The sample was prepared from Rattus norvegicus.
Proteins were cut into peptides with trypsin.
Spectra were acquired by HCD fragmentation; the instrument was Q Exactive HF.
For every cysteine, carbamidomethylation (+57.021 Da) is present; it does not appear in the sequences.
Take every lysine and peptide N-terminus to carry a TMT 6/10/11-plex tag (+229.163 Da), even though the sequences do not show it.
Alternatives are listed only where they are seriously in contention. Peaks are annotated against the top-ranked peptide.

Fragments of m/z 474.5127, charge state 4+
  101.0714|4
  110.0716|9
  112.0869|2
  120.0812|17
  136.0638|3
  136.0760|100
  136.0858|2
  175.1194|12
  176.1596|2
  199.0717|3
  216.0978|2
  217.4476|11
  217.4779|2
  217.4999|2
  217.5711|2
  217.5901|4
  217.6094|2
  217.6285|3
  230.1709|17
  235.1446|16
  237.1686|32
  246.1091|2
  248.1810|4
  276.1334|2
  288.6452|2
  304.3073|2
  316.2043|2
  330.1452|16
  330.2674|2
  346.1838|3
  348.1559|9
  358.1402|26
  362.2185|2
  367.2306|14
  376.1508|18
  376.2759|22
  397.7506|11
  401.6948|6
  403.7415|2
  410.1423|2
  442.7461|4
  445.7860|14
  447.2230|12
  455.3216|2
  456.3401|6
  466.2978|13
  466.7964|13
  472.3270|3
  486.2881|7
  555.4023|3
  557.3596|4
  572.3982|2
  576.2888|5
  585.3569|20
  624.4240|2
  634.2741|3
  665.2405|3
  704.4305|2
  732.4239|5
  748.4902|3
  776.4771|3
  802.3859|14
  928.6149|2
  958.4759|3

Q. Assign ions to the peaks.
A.
175.1194 → y1
576.2888 → y4
288.6452 → y4++
802.3859 → y6
401.6948 → y6++
958.4759 → y8
367.2306 → b1
466.2978 → b2
362.2185 → b5++
403.7415 → b6-H2O++
246.1091 → int. SGT
110.0716 → Imm-H
112.0869 → Imm-R-NH3
136.0760 → Imm-Y
230.1709 → whole tag

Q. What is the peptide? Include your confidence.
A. HVLSGTLGVPEHTYR
Certainty: probable, 90%

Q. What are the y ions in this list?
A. y1, y4, y6 and y8.